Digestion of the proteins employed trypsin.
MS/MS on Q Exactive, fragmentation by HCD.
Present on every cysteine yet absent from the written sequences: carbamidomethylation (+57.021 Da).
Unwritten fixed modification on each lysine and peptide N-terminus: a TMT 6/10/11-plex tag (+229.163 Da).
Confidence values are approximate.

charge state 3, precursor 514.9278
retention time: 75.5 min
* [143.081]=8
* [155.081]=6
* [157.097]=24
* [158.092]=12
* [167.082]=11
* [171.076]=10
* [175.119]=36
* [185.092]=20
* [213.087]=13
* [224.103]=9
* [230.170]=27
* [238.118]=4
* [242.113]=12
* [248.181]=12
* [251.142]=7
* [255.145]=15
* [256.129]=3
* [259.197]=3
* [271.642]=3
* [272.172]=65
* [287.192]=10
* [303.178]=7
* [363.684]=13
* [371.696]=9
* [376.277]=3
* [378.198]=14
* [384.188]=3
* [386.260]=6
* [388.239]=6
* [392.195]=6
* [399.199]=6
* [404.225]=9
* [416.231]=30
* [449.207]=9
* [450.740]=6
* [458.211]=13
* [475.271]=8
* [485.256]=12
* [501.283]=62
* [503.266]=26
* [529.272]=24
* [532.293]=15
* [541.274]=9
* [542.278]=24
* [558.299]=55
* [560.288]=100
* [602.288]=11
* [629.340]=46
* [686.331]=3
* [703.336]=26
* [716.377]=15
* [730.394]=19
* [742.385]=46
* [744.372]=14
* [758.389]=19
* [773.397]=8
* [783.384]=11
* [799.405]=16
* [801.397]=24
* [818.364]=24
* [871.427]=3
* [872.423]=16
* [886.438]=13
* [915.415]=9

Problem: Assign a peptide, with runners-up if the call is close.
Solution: GESGPSGP(ox)AGPTGAR
Conf.: 0.90

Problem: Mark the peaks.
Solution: int(GP(ox)-CO) = 143.08 | int(GP) = 155.08 | int(PS-CO) = 157.10 | y1-NH3 = 158.09 | int(PS-H2O) = 167.08 | int(GP(ox)) = 171.08 | y1 = 175.12 | int(PS) = 185.09 | int(SGP-H2O) = 224.10 | intact tag = 230.17 | int(GPT-H2O) = 238.12 | int(SGP) = 242.11 | y5++ = 251.14 | int(GPT) = 256.13 | a1 = 259.20 | b1 = 287.19 | y3 = 303.18 | y8++ = 371.70 | a2 = 388.24 | y4 = 404.23 | b2 = 416.23 | a3 = 475.27 | b3-H2O = 485.26 | y5 = 501.28 | b3 = 503.27 | a4 = 532.29 | y6-NH3 = 541.27 | b4-H2O = 542.28 | y6 = 558.30 | b4 = 560.29 | y7 = 629.34 | a6 = 716.38 | y8 = 742.39 | b6 = 744.37 | a7 = 773.40 | b7-H2O = 783.38 | y9 = 799.41 | b7 = 801.40 | y10 = 886.44

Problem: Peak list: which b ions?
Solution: b1, b2, b3, b4, b6 and b7.

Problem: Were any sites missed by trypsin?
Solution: No missed cleavages.

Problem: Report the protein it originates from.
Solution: Collagen alpha-1(I) chain (COL1A1, P02452), residues 782 to 796.

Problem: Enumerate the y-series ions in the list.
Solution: y1, y3, y4, y5, y6, y7, y8, y9 and y10.